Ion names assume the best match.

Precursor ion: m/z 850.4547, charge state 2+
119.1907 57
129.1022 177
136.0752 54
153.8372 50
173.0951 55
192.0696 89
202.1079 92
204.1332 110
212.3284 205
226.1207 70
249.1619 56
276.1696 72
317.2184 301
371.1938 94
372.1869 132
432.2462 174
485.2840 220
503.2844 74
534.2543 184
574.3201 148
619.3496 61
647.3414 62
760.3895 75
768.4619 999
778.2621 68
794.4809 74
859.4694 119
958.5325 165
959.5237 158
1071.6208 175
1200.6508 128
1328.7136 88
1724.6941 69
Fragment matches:
226.1207 → b2-H2O
276.1696 → y2
371.1938 → internal QEI
372.1869 → b3
760.3895 → y7
859.4694 → y8
958.5325 → y9
1071.6208 → y10
1200.6508 → y11
1328.7136 → y12
Best match: DKQQEIVVQGAVETR (prob. 0.99)
Chemical formula: C71H122N22O26 | Precursor error: +2.8 ppm | Explained intensity: 24% | Backbone bonds with an ion: 7 of 14 | Species: Bacillus subtilis | Neutral mass: 1698.895 Da

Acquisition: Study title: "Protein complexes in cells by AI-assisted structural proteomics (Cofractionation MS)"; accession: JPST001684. The sample derives from Bacillus subtilis subsp. subtilis str. 168. Experimental condition: strain: 168. Digested with trypsin. Acquisition was done on Q Exactive.